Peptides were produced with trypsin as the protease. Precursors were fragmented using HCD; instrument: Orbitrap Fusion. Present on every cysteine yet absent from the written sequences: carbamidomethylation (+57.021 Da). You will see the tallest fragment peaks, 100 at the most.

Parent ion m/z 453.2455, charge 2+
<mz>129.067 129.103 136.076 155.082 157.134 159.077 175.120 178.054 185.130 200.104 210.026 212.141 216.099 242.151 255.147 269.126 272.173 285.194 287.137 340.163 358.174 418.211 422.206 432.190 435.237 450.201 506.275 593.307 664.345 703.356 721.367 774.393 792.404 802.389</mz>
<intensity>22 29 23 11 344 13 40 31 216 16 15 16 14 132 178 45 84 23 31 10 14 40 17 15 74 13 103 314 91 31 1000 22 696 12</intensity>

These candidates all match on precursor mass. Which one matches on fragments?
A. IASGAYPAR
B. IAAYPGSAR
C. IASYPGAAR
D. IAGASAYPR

Answer: D, IAGASAYPR.

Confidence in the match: confident
Assignments: 129.067 (int AG); 136.076 (imm(Y)); 157.134 (a(2)); 159.077 (int AS); 175.120 (y(1)); 185.130 (b(2)); 200.104 (int AGA); 216.099 (int GAS); 242.151 (b(3)); 255.147 (y(2)-NH3); 272.173 (y(2)); 287.137 (int AGAS); 418.211 (y(3)-NH3); 435.237 (y(3)); 506.275 (y(4)); 593.307 (y(5)); 664.345 (y(6)); 703.356 (y(7)-H2O); 721.367 (y(7)); 774.393 (y(8)-H2O); 792.404 (y(8))